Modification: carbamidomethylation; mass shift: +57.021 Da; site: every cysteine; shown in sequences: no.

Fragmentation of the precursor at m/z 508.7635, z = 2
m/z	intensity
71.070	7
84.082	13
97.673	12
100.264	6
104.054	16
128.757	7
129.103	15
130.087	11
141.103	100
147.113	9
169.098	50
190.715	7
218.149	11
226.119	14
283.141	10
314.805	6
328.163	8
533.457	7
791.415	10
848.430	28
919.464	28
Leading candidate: PAGGAAATAMAK
Estimated probability: 99%
Modified residues: none | Molecular formula: C42H73N13O14S | Intensity explained: 84% | Bonds covered: 6 of 11 | From protein: Uncharacterized protein (LtaPh_0807300, A0A640KB24) | Cleavage: one end was not made by the enzyme
What each peak is:
71.070	7	none
84.082	13	Imm-K-NH3
97.673	12	none
100.264	6	none
104.054	16	Imm-M
128.757	7	none
129.103	15	y1-H2O
130.087	11	y1-NH3
141.103	100	a2
147.113	9	y1
169.098	50	b2
190.715	7	none
218.149	11	y2
226.119	14	b3
283.141	10	b4
314.805	6	none
328.163	8	none
533.457	7	none
791.415	10	y9
848.430	28	y10
919.464	28	y11

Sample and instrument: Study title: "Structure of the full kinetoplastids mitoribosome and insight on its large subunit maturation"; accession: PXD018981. The study covers Leishmania tarentolae and Trypanosoma cruzi cruzi. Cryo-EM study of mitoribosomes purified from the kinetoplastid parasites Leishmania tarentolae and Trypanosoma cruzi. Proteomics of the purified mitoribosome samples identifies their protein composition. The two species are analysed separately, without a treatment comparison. Enzyme used for proteolysis: trypsin. The instrument in this experiment was Q Exactive.